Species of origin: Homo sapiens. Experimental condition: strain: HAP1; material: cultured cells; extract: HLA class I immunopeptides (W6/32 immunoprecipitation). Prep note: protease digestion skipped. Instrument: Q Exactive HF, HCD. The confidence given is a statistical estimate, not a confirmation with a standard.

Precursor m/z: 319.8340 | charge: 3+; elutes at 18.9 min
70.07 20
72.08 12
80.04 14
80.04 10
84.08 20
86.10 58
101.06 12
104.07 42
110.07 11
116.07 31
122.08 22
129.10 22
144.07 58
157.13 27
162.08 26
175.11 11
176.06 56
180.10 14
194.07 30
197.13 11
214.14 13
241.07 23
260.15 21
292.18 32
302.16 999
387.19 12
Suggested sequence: ALM[Oxidation]KDAHGV [90%]
Modifications: oxidation on M3
Chemical formula: C40H68N12O13S
Calculated mass: 956.4750 Da
Matched intensity: 9%
Bonds covered: 2 of 8
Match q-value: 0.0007
Protein: Intraflagellar transport protein 22 homolog (IFT22, Q9H7X7)
Position in protein: 76-84
Protein's organism: Homo sapiens
Measured neutral mass: 956.480 Da
Residues whose order the peaks leave open: A1-L2, M3-H7, G8-V9
Peaks accounted for:
70.07 20 unknown
72.08 12 immonium V
80.04 14 unknown
80.04 10 unknown
84.08 20 immonium K-NH3
86.10 58 immonium L/I
101.06 12 unknown
104.07 42 unknown
110.07 11 immonium H
116.07 31 unknown
122.08 22 unknown
129.10 22 unknown
144.07 58 unknown
157.13 27 a(2)
162.08 26 unknown
175.11 11 y(2)
176.06 56 unknown
180.10 14 unknown
194.07 30 unknown
197.13 11 unknown
214.14 13 unknown
241.07 23 unknown
260.15 21 unknown
292.18 32 unknown
302.16 999 unknown
387.19 12 y(7) 2+